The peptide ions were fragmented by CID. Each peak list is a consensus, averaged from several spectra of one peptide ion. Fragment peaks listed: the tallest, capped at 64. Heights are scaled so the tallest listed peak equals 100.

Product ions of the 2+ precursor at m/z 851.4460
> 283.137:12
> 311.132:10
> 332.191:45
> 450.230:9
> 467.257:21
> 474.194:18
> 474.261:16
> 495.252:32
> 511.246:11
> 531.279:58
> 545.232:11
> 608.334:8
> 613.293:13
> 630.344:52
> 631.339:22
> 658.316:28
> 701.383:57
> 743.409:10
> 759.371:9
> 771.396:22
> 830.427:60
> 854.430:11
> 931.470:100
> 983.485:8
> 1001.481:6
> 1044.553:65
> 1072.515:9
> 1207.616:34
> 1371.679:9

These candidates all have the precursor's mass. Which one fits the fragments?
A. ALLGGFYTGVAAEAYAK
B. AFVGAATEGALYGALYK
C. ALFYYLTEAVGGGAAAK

ALFYYLTEAVGGGAAAK, labeled C.

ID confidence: confident
Fragment ions:
931.470	y11
1044.553	y12
830.427	y10
531.279	y7
701.383	y9
630.344	y8
332.191	b3
1207.616	y13
495.252	b4
658.316	b5
631.339	y8 iso1
771.396	b6
467.257	a4
474.194	internal FYY
474.261	y6
283.137	internal FY-CO
854.430	b7-H2O
743.409	a6
311.132	internal FY
1072.515	b9
759.371	y15^2+
983.485	b8-H2O
1001.481	b8